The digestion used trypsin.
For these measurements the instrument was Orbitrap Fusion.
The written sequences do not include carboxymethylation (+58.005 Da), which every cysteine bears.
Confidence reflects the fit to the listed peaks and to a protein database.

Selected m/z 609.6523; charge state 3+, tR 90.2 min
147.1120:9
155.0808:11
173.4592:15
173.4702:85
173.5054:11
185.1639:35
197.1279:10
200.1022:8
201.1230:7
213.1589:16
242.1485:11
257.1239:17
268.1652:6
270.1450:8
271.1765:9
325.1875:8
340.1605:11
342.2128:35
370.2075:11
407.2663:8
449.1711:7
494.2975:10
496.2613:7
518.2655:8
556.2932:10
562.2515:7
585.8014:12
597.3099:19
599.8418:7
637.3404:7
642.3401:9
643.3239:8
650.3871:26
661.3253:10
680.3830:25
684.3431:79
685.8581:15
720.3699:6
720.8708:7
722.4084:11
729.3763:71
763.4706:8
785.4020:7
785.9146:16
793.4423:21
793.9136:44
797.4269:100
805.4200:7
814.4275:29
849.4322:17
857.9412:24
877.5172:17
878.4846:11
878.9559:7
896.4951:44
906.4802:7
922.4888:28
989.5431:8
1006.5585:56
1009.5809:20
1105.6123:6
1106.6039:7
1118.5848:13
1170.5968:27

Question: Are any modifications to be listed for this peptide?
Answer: No modifications to list.

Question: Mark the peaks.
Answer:
- b3, 200.1022
- int LS, 201.1230
- int AGL, 242.1485
- b4, 257.1239
- y3, 340.1605
- a5, 342.2128
- b5, 370.2075
- int SSLC, 449.1711
- y4, 496.2613
- y10++, 585.8014
- y5, 597.3099
- y11++, 642.3401
- y6, 684.3431
- y12++, 685.8581
- y13-H2O++, 720.3699
- y13-NH3++, 720.8708
- y13++, 729.3763
- y14++, 785.9146
- y7, 797.4269
- y15-H2O++, 805.4200
- y15++, 814.4275
- y8-H2O, 878.4846
- y8, 896.4951
- y9, 1009.5809
- y10, 1170.5968

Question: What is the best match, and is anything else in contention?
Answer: AGAGLSSLCLVLSTRPHS
Confidence in the match: 0.99
Another precursor seems to contribute: LVENLGVSLFK (2+, m/z 609.86): y1 147.1120, b2 213.1589, y3 407.2663, y4 494.2975, y6 650.3871, y7 763.4706, y8 877.5172, y9 1006.5585